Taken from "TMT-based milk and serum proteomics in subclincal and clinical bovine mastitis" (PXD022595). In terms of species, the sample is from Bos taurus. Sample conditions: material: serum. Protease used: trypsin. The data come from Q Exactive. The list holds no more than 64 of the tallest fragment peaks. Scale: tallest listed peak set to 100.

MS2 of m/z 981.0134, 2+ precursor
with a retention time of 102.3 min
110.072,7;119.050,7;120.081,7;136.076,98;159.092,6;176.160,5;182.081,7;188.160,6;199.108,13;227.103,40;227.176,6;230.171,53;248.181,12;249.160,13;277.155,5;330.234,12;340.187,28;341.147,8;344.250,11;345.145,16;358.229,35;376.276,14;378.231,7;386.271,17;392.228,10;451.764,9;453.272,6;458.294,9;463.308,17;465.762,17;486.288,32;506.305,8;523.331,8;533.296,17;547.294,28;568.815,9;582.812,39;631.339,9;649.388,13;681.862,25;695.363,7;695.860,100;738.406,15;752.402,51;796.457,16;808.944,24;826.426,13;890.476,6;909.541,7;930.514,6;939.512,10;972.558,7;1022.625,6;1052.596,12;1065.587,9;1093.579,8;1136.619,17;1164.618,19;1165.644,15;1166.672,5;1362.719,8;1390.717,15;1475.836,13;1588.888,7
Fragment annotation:
m/z 182.081: y_1 +Y
m/z 345.145: y_2 +Y
m/z 386.271: b_1 +[+229.1629]-R
m/z 523.331: b_2 +H
m/z 930.514: b_5 +PYF
m/z 1093.579: b_6 +Y
m/z 547.294: b_6(2+)
m/z 1164.618: b_7 +A
m/z 582.812: b_7(2+)
m/z 631.339: b_8(2+) +P
m/z 1390.717: b_9 +E
m/z 695.860: b_9(2+)
m/z 752.402: b_10(2+) +L
m/z 808.944: b_11(2+) +L
m/z 890.476: b_12(2+) +Y
m/z 506.305: b_2-NH3
m/z 1065.587: a_6
m/z 1136.619: a_7
m/z 1362.719: a_9
m/z 199.108: int. PE-CO
m/z 227.103: int. PE
m/z 227.176: int. LL
m/z 249.160: int. LY-CO
m/z 277.155: int. LY
m/z 340.187: int. PEL
m/z 453.272: int. PELL
m/z 110.072: immonium H
m/z 120.081: immonium F
m/z 136.076: immonium Y
m/z 230.171: whole tag
Proposed sequence: [+229.1629]-RHPYFYAPELLYY
Confidence: 99%
Explained intensity: 62% | Backbone bonds with an ion: 10 of 12 | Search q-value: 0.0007 | Source protein: Albumin (ALB, P02769) | Species: Bos taurus | Observed mass: 1960.012 Da | Order not fixed by the main ion series: P3-F5